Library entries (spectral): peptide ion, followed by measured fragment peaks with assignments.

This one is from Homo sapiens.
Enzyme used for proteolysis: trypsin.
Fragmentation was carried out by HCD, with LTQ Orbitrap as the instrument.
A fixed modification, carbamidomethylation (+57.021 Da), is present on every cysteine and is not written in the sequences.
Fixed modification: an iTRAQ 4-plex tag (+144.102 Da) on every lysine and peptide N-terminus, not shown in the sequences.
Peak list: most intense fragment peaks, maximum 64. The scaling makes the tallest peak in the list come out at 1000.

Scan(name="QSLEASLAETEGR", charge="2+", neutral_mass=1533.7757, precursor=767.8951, peak_list=[(101.088, 147), (103.054, 215), (120.081, 297), (127.087, 100), (129.066, 61), (141.102, 111), (143.082, 175), (145.108, 288, "whole tag"), (155.082, 113), (158.092, 117, "y1-NH3"), (167.081, 61), (169.097, 78), (171.077, 210), (173.521, 75), (174.135, 62), (175.119, 88, "y1"), (195.076, 63), (202.130, 123), (226.118, 69), (232.141, 157, "y2"), (245.172, 136, "a1"), (246.193, 84), (273.170, 104, "b1"), (291.214, 1000), (317.157, 369), (360.203, 110, "b2"), (372.240, 63), (382.211, 60), (388.268, 78), (390.209, 64), (398.252, 61), (400.194, 169), (404.299, 300), (418.204, 81), (445.291, 158, "a3"), (455.274, 171, "b3-H2O"), (457.215, 117), (461.320, 709), (462.232, 234, "y4"), (465.799, 71), (473.285, 186, "b3"), (483.232, 91), (505.348, 62), (558.299, 117), (560.279, 94), (571.368, 87), (572.353, 285), (589.380, 79), (602.328, 221, "b4"), (633.295, 156), (633.405, 108), (657.332, 79), (662.311, 85, "y6"), (673.364, 131, "b5"), (702.463, 409), (716.329, 159), (733.359, 85), (734.342, 139), (742.382, 99, "b6-H2O"), (748.432, 73), (759.423, 194), (759.894, 94), (815.403, 60), (933.461, 66, "y9")])
Confidence: 0.99

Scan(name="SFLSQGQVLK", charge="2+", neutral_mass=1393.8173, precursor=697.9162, peak_list=[(101.088, 184), (103.054, 132), (110.071, 197), (119.049, 57), (120.081, 289, "immonium F"), (129.065, 76), (129.102, 57), (130.065, 84), (132.081, 104), (136.076, 230), (141.102, 80), (143.082, 96), (145.109, 354, "whole tag"), (148.881, 68), (155.081, 69), (158.092, 77), (163.120, 70), (167.081, 64), (167.093, 167), (171.076, 97), (175.119, 204), (181.061, 58), (181.097, 70), (183.112, 63), (195.076, 59), (226.118, 57), (232.144, 72, "b1"), (238.119, 72), (246.156, 65), (246.194, 89), (272.172, 58), (291.216, 1000, "y1"), (301.199, 57), (348.236, 79), (378.752, 85), (379.211, 98, "b2"), (388.267, 100), (402.246, 108), (403.195, 68), (404.301, 414, "y2"), (405.258, 63), (428.276, 107), (435.236, 125), (443.275, 114), (444.269, 92), (449.286, 64), (464.255, 79), (464.301, 169, "a3"), (474.234, 85), (475.783, 108), (476.291, 107), (482.250, 110), (489.259, 114), (490.787, 99), (492.296, 134, "b3"), (503.370, 146, "y3"), (532.323, 69), (553.284, 91), (554.782, 59), (561.319, 58, "b4-H2O"), (596.827, 61), (617.360, 156), (652.347, 60), (688.451, 213, "y5")])
Confidence: 0.99

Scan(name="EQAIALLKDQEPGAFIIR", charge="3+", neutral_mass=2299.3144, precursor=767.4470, peak_list=[(101.088, 195), (103.054, 476), (110.071, 243), (118.065, 92), (119.049, 115), (120.081, 1000, "immonium F"), (127.086, 87), (129.065, 131), (130.065, 250), (132.081, 311), (136.076, 387), (141.102, 123), (142.065, 85), (145.108, 272), (145.113, 127), (155.081, 100), (159.091, 79), (167.081, 138), (167.093, 222), (169.097, 132), (175.118, 168, "y1"), (195.076, 86), (197.128, 103), (213.086, 84), (227.102, 112), (246.159, 115, "a1"), (246.194, 121), (258.195, 79), (274.153, 131, "b1"), (288.202, 79, "y2"), (291.215, 744), (301.199, 83), (343.742, 85), (348.235, 134), (351.721, 85), (362.253, 83), (370.257, 84), (379.261, 93), (388.233, 80), (388.267, 245), (402.213, 365, "b2"), (402.247, 226), (404.299, 155), (427.787, 102), (438.285, 183), (459.271, 212), (473.251, 492, "b3"), (494.805, 94), (508.805, 141), (586.334, 129, "b4"), (635.888, 297, "b9 2+"), (657.375, 254, "b5"), (662.326, 166), (664.379, 249), (664.881, 315), (674.875, 82), (699.918, 110, "b10 2+"), (709.400, 101, "y11 2+"), (748.375, 131), (761.776, 111, "prec-NH3 3+"), (762.107, 184, "prec-NH3 3+ M+1"), (764.439, 140, "b11 2+"), (764.939, 175, "b11 2+ M+1"), (773.467, 491, "y7")])
Confidence: 0.99

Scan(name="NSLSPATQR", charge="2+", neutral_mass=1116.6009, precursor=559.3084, peak_list=[(101.088, 77), (141.102, 40), (143.082, 66), (145.108, 116, "whole tag"), (145.113, 62), (148.882, 33), (158.093, 50, "y1-NH3"), (171.076, 62), (175.119, 97, "y1"), (188.151, 73), (246.156, 33), (259.155, 37, "b1"), (260.137, 144), (291.215, 149), (317.158, 137), (346.187, 29, "b2"), (348.236, 106), (370.221, 137), (378.247, 37), (388.231, 742), (388.267, 111), (392.262, 46), (402.246, 33), (412.231, 26), (416.226, 416), (429.261, 28), (431.276, 55, "a3"), (441.261, 72, "b3-H2O"), (445.217, 45), (446.202, 100), (453.208, 63), (459.201, 37), (472.265, 35), (476.231, 42), (488.259, 38), (493.310, 54), (517.310, 28), (520.284, 45), (528.287, 83, "b4-H2O"), (533.250, 36), (542.305, 27), (545.004, 26), (546.301, 60, "b4"), (549.506, 81), (549.757, 57), (550.303, 57, "prec-H2O 2+"), (550.803, 74, "prec-H2O 2+ M+1"), (551.298, 90), (551.791, 28), (572.315, 158, "y5"), (574.262, 34), (590.268, 60), (613.322, 46), (659.347, 151, "y6"), (661.302, 28), (662.358, 29), (686.296, 44), (703.319, 1000), (718.323, 28), (772.434, 45, "y7"), (859.396, 78), (861.463, 28), (902.469, 26), (973.504, 111)])
Confidence: 0.99